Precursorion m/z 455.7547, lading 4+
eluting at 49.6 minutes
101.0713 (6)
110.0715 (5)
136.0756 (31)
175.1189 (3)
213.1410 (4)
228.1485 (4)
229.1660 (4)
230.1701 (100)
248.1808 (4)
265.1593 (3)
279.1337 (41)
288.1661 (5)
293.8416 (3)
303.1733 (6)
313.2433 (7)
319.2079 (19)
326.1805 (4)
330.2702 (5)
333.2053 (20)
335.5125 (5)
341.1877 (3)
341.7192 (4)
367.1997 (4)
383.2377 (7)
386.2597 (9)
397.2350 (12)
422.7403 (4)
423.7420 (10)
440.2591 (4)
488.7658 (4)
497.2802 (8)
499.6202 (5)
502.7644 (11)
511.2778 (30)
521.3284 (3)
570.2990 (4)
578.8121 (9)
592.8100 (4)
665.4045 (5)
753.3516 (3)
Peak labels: y(2) 279.13; b(4) 665.40; b(4) 2+ 333.21; b(5) 2+ 397.24; b(5) 3+ 265.16; b(6) 3+ 303.17; b(7) 2+ 511.28; b(7) 3+ 341.19; b(8) 2+ 592.81; b(7)-NH3 2+ 502.76; int YK[TMT6plex] 521.33; Imm-Q 101.07; Imm-H 110.07; Imm-Y 136.08; intact tag 230.17
Candidate peptides:
#1 [TMT6plex]-R[Dimethyl]GGHQNNYK[TMT6plex]PY (very likely)
Modified residues: a TMT 6/10/11-plex tag on the N-terminus, dimethylation on R1 and a TMT 6/10/11-plex tag on K9 | Elemental formula: C76[13C]8H128N22[15N]2O21 | Explained intensity: 67% | Protein match: Heterogeneous nuclear ribonucleoprotein A/B (Hnrnpab, Q99020) | Location: 275-285 | Protein's organism: Mus musculus | Precursor neutral mass: 1818.990 Da

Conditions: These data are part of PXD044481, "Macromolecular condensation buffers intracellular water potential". Sample origin: Mus musculus. Sample conditions: material: primary lung fibroblasts; tmt channels: control, hypoosmotic, hyperosmotic, low temperature, high temperature (duplicates) mixed in one run. Proteolytic enzyme: trypsin. Precursors were fragmented using HCD; instrument: Q Exactive.